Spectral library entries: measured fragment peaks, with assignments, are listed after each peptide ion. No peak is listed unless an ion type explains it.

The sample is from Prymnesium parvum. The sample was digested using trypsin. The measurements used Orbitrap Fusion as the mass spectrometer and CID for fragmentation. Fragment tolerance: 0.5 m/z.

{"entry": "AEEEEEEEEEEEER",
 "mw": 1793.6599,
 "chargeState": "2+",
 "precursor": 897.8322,
 "peaks": [[1362.6, 21, "b11"], [1336.3, 24, "y10"], [1318.5, 26, "y10-H2O"], [950.4, 28, "y7 isotope"], [949.5, 37, "y7"], [888.9, 44, "parent-H2O 2+"], [862.2, 19, "y13 2+"], [846.3, 30, "b7"], [820.3, 100, "y6"], [797.8, 14, "y12 2+"], [717.3, 17, "b6"], [699.5, 19, "b6-H2O"], [691.1, 38, "y5"], [595.3, 14, "y9-H2O 2+"], [562.3, 70, "y4"]]}
Confidence: 99%

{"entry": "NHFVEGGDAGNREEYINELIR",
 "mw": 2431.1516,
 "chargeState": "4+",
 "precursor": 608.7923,
 "peaks": [[856.4, 12, "b8"], [838.9, 31, "b15 2+"], [829.4, 9, "b15-H2O 2+"], [757.4, 25, "y6"], [756.9, 36, "b14 2+"], [753.6, 57, "y12 2+"], [645.4, 25, "y5 isotope"], [644.4, 100, "y5"], [627.3, 15, "b5"], [530.4, 29, "y4"], [464.2, 26, "b9 2+"], [401.3, 34, "y3"], [379.2, 10, "y6 2+"], [322.7, 18, "y5 2+"], [288.2, 20, "y2"]]}
Confidence: 99%

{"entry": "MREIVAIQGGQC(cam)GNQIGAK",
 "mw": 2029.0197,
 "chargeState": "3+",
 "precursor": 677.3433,
 "peaks": [[1089.5, 31, "y11"], [942.5, 49, "b18 2+"], [941.5, 24, "b8"], [847.4, 30, "y8"], [813.5, 57, "b7"], [701.6, 72, "y14 2+"], [700.3, 54, "b6"], [687.2, 39, "y7"], [630.4, 38, "y6"], [609.3, 31, "y12 2+"], [545.7, 43, "y11 2+"], [389.2, 24, "a3"], [275.1, 100, "y3"]]}
Confidence: 99%

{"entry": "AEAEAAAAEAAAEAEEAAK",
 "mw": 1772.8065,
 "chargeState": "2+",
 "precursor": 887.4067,
 "peaks": [[1356.5, 22, "b15"], [1232.6, 26, "y13 isotope"], [1231.6, 55, "y13"], [1227.6, 28, "b14"], [1161.6, 30, "y12 isotope"], [1160.5, 50, "y12"], [1157.5, 22, "b13 isotope"], [1156.4, 36, "b13"], [1090.5, 24, "y11 isotope"], [1089.6, 53, "y11"], [1027.5, 43, "b12"], [960.5, 48, "y10"], [957.4, 27, "b11 isotope"], [956.4, 87, "b11"], [878.4, 26, "parent-H2O 2+"], [852.4, 42, "y18 2+"], [819.4, 39, "y8 isotope"], [818.4, 100, "y8"], [814.4, 89, "b9"], [748.6, 22, "y7 isotope"], [747.4, 60, "y7"], [685.3, 74, "b8"], [618.3, 57, "y6"], [614.2, 39, "b7"], [547.2, 20, "y5"], [543.2, 26, "b6"], [418.1, 24, "y4"]]}
Confidence: 99%